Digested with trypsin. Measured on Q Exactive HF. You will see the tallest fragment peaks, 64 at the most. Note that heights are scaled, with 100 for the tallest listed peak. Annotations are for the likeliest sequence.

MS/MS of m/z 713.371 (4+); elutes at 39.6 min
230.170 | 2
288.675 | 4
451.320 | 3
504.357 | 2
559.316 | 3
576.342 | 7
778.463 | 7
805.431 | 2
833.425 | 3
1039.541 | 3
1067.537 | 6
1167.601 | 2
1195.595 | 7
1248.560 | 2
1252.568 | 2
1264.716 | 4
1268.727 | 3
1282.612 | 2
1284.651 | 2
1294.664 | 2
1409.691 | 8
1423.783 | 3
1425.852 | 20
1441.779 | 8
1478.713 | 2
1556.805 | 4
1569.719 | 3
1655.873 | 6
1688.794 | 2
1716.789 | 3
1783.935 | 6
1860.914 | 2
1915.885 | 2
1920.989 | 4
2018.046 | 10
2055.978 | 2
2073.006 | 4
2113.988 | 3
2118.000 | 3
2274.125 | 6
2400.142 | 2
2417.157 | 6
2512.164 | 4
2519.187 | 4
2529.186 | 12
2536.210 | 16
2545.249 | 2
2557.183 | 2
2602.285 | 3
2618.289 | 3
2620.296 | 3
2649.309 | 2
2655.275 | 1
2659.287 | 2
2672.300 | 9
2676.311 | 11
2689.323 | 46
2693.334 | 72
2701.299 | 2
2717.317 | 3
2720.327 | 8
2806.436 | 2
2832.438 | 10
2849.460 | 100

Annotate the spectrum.
- 288.675: b2++
- 451.320: y1
- 559.316: b2-NH3
- 576.342: b2
- 778.463: y4
- 805.431: a4
- 833.425: b4
- 1039.541: a6
- 1067.537: b6
- 1167.601: a7
- 1195.595: b7
- 1264.716: y8-NH3
- 1294.664: b8
- 1409.691: b9
- 1441.779: y9
- 1556.805: y10
- 1569.719: b10
- 1655.873: y11
- 1688.794: a11
- 1716.789: b11
- 1783.935: y12
- 1920.989: y13
- 2018.046: y14
- 2055.978: b14-NH3
- 2073.006: b14
- 2400.142: b17

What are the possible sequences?
[TMTpro]-RDPC[Carbamidomethyl]PHQVDC[Carbamidomethyl]FLSRPTEK[TMTpro] (99%)

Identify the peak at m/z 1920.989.
m/z 1920.989: y13, the last 13 residues (HQVDCFLSRPTEK), charge 1+.

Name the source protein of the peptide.
Gap junction alpha-1 protein (Gja1, P08050), residues 189 to 206.

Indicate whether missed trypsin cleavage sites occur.
1, on the C-terminal side of R1.